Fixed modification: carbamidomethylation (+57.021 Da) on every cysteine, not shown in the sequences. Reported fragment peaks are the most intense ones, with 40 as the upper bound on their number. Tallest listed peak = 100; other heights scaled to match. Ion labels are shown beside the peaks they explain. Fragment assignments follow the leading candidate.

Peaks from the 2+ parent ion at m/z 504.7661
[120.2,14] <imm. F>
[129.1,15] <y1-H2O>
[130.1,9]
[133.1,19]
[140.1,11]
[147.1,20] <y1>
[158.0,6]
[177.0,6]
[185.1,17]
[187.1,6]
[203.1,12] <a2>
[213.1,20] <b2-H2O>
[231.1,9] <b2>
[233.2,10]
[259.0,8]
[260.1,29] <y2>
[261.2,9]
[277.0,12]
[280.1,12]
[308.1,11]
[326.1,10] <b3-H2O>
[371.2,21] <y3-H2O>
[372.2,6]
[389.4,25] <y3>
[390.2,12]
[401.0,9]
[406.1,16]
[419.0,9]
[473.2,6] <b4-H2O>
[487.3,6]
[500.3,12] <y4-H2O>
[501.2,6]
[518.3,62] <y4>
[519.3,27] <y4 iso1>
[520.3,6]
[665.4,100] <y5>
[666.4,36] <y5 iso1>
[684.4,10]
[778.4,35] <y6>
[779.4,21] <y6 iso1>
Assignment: ETLFEEIK (confidence 0.99)
Calculated mass: 1007.5175 Da; Mass error: +0.1 ppm; Bonds covered: 6 of 7; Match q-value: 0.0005; Measured neutral mass: 1007.518 Da; Stretches of unproven order: E1-T2

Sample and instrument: Protease used: trypsin. For these measurements the instrument was Orbitrap Fusion and fragmentation was done by HCD. The fragment scans are low resolution (about ±0.5 m/z).